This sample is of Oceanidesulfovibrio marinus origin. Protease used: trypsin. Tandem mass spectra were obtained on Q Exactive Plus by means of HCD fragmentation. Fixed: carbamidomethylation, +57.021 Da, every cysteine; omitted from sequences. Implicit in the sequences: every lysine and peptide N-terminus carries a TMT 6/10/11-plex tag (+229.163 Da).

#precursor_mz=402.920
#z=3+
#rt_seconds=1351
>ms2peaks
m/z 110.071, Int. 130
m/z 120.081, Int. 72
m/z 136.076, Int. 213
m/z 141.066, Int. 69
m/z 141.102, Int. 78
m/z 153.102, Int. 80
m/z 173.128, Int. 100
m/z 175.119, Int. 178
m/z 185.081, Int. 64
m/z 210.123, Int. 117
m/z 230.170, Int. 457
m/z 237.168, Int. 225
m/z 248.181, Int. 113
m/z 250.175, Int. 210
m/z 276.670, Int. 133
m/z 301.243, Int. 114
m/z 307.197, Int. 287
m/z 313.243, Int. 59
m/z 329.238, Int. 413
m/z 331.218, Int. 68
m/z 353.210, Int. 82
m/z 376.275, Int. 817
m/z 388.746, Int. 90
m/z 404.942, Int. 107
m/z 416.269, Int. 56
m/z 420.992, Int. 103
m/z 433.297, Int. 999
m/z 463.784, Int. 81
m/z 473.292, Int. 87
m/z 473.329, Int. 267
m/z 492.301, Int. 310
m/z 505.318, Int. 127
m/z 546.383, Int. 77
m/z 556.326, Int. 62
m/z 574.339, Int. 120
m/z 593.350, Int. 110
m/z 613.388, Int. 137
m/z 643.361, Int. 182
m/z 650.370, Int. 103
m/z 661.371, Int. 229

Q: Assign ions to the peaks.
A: y1 at 376.28, y2 at 433.30, y3 at 546.38, b1 at 329.24, b2 at 416.27, b3 at 473.29, b4 at 574.34, b5 at 661.37, b4-H2O at 556.33, b5-H2O at 643.36, a1 at 301.24, intact tag at 230.17

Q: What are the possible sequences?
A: VSGTSIGK
P(correct): 0.99

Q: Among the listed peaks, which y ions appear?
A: y1, y2 and y3.

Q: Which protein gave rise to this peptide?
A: Large ribosomal subunit protein uL3 (rplC, A0A6P1ZDV1), residues 110 to 117.

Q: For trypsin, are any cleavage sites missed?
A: The peptide contains none.

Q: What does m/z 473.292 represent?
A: That peak, m/z 473.292, is b3: the first 3 residues (VSG), charge 1+.